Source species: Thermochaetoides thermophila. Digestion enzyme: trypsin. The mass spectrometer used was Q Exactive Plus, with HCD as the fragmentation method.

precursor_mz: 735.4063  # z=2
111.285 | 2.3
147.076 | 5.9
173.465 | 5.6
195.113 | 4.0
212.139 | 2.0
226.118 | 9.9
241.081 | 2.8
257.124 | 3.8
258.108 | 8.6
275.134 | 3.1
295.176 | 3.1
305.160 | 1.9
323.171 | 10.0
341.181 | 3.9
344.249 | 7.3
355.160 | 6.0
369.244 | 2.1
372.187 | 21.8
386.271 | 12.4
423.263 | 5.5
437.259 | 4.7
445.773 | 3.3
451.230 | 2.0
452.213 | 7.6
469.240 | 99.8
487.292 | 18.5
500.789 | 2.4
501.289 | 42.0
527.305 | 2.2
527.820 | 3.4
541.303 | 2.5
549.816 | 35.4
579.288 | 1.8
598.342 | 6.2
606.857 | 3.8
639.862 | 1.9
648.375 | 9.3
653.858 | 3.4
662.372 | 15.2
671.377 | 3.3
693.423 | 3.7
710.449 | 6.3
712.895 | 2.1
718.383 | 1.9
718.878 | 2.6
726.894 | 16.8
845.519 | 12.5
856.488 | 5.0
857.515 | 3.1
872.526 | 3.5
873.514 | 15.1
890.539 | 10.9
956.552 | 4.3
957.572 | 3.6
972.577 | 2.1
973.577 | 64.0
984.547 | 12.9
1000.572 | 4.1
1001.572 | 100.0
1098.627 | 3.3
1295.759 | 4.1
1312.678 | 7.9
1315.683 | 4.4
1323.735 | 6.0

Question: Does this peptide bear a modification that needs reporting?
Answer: Yes, namely a TMT 6/10/11-plex tag on the N-terminus.

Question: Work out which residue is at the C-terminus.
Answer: Q (glutamine).

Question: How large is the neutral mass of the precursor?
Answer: With 1.00728 as the proton mass, (m/z − 1.00728) × 2 = 1468.798 Da.

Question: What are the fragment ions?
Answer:
1001.572 b6
469.240 y4
973.577 a6
501.289 b6++
549.816 b7++
372.187 y3
726.894 p-NH3++
662.372 b9++
873.514 b5
984.547 b6-NH3
845.519 a5
386.271 b1
323.171 int(QPP)
226.118 int(QP)
258.108 y2-NH3
452.213 y4-NH3
710.449 b4
598.342 b8++
1323.735 b9
355.160 y3-NH3
147.076 y1
856.488 b5-NH3
437.259 b5++
195.113 int(PP)
257.124 y2-H2O
693.423 b4-NH3
653.858 b9-NH3++
1098.627 b7
275.134 y2
541.303 b7-NH3++
451.230 y4-H2O

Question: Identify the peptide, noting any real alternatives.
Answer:
1. [TMT6plex]-RPLNYQPPQQ [confident]

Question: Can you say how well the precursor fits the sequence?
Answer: That is an error of -0.6 ppm, since the calculated m/z is 735.4068.

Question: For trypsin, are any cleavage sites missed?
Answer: Missed cleavages: none.